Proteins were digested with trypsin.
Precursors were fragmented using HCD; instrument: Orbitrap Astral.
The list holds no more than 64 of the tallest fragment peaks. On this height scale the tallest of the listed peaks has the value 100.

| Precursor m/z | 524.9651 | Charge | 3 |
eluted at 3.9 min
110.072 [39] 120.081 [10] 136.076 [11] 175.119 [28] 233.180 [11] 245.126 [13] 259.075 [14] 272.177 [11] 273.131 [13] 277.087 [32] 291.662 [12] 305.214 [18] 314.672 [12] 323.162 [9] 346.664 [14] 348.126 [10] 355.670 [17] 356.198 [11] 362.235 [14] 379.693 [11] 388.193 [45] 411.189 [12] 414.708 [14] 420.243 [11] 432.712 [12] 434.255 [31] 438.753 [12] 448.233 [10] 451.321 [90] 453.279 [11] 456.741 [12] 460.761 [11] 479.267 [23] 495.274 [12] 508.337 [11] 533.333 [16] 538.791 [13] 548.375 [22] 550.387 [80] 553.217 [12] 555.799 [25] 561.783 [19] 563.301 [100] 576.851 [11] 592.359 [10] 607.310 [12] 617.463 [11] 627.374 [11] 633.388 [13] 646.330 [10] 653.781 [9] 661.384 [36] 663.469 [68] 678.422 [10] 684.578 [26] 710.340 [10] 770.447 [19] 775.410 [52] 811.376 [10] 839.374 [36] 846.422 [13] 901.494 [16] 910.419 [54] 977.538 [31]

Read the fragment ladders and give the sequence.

The precursor appears at m/z 524.9651 with charge 3+; its neutral mass is 1571.873 Da.

We read the y series from the C-terminus, starting from water plus a proton (19.018):
y1 451.321: +432.303 = K(+304.21)
y2 550.387: +99.066 = V
y3 663.469: +113.082 = L/I
MH+ - last y ion: 909.41 = a gap, not read here

b series from the N-terminal end, starting value H+ (1.007):
b1 434.255: +433.248 = E with the terminal +304.21
b2 563.301: +129.046 = E
b3 710.340: +147.039 = M(+15.99)
b4 839.374: +129.034 = E
b5 910.419: +71.045 = A
From the end of the b ladder to the whole peptide (MH+, less water): 644.45 = a gap, not read here

The peptide matched here is (+304.21)-EEM(+15.99)EALVK(+304.21); its mass is calculated as 1571.873 Da. These steps cannot tell L from I.

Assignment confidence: 99%
Peak identities: 305.214 = intact tag, 434.255 = b1, 451.321 = y1, 550.387 = y2, 563.301 = b2, 663.469 = y3, 710.340 = b3, 839.374 = b4, 846.422 = b5-CH4SO, 910.419 = b5